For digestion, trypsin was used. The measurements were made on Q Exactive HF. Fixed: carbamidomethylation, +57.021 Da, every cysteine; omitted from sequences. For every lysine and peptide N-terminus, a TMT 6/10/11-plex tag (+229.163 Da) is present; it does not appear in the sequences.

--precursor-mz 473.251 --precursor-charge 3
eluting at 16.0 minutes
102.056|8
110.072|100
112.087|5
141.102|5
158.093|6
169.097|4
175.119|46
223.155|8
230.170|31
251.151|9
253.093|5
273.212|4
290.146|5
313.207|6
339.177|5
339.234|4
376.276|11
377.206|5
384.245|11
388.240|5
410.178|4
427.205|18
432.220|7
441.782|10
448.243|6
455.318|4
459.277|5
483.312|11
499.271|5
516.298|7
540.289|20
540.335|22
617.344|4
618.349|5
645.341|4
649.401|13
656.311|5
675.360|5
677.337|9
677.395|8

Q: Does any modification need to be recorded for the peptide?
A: Yes, the peptide is modified: oxidation on M1.

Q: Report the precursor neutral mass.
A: Result 1416.731 Da; calc: (m/z − 1.00728) × 3.

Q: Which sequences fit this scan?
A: M[+15.9949]AVGHHIHDR
Conf.: near certain, 99%
Alternatives: n/a

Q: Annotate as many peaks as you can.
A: immonium H (110.07), immonium R-NH3 (112.09), y1-NH3 (158.09), y1 (175.12), internal HI-CO (223.16), tag ion (230.17), internal HI (251.15), internal HD (253.09), y2 (290.15), y5²⁺ (339.18), b1 (377.21), b2-CH4SO (384.25), y3-NH3 (410.18), y3 (427.21), b2 (448.24), b3-CH4SO (483.31), y4 (540.29), b4-CH4SO (540.34), b5-CH4SO (677.40)

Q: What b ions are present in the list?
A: b1 and b2.

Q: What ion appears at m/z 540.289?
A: That peak, m/z 540.289, is y4: the last 4 residues (IHDR), charge 1+.